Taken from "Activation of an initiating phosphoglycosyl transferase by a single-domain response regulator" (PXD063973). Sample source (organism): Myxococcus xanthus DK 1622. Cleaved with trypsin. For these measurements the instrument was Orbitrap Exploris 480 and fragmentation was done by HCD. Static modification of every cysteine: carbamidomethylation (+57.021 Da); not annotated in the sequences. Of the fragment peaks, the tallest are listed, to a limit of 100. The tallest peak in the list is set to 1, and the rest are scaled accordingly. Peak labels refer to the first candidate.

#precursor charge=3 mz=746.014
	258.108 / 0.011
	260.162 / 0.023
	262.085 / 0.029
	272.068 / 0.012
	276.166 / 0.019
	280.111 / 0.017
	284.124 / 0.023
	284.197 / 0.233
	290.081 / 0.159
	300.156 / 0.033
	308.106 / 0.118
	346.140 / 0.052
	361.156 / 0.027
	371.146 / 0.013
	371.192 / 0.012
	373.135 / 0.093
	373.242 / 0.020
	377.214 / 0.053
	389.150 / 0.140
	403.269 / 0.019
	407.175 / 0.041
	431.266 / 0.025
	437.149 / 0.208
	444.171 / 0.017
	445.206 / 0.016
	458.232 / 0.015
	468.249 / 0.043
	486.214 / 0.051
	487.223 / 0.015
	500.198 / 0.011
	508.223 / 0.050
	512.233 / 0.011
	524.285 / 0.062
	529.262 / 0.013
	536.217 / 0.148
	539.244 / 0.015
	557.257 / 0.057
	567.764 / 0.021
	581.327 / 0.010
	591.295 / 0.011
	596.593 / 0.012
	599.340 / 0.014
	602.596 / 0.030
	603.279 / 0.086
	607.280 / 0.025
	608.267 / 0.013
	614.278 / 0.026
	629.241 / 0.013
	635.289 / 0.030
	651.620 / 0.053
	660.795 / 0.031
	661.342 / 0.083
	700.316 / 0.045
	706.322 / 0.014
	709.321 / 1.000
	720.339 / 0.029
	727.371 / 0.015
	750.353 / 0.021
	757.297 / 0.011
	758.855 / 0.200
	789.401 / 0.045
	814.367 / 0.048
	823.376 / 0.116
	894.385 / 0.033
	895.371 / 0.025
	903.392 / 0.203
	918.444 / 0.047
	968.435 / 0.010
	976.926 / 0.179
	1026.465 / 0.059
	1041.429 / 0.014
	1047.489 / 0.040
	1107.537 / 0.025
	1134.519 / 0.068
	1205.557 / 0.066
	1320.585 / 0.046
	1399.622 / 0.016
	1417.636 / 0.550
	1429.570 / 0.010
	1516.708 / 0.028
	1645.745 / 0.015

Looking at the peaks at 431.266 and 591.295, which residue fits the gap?
Observed 160.029, residue mass 160.031, matched to cysteine (C) with carbamidomethylation.

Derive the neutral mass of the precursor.
Applying (m/z − 1.00728) × 3 yields 2235.020 Da.

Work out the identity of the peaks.
| m/z | ion |
|---|---|
| 258.108 | internal-EQ |
| 262.085 | internal-CE-CO |
| 272.068 | internal-CE-H2O |
| 276.166 | y2+ |
| 280.111 | internal-FC-CO |
| 284.124 | internal-PDA |
| 284.197 | b3+ |
| 290.081 | internal-CE |
| 308.106 | internal-FC |
| 377.214 | y3+ |
| 389.150 | internal-CEV |
| 403.269 | a4+ |
| 407.175 | internal-VFC |
| 431.266 | b4+ |
| 437.149 | internal-FCE |
| 500.198 | internal-PDASE |
| 524.285 | y4+ |
| 536.217 | internal-VFCE |
| 567.764 | y9++ |
| 591.295 | b5+ |
| 603.279 | y10++ |
| 629.241 | internal-PDASEE |
| 651.620 | y16+++ |
| 660.795 | y11++ |
| 661.342 | y5+ |
| 700.316 | y12-H2O++ |
| 709.321 | y12++ |
| 720.339 | b6+ |
| 758.855 | y13++ |
| 789.401 | y6+ |
| 814.367 | y14-H2O++ |
| 823.376 | y14++ |
| 894.385 | y15-H2O++ |
| 903.392 | y15++ |
| 918.444 | y7+ |
| 976.926 | y16++ |
| 1026.465 | y17++ |
| 1047.489 | y8+ |
| 1134.519 | y9+ |
| 1205.557 | y10+ |
| 1320.585 | y11+ |
| 1399.622 | y12-H2O+ |
| 1417.636 | y12+ |
| 1516.708 | y13+ |
| 1645.745 | y14+ |

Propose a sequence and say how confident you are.
AIVFCEVPDASEEQHFTTR
Confidence: high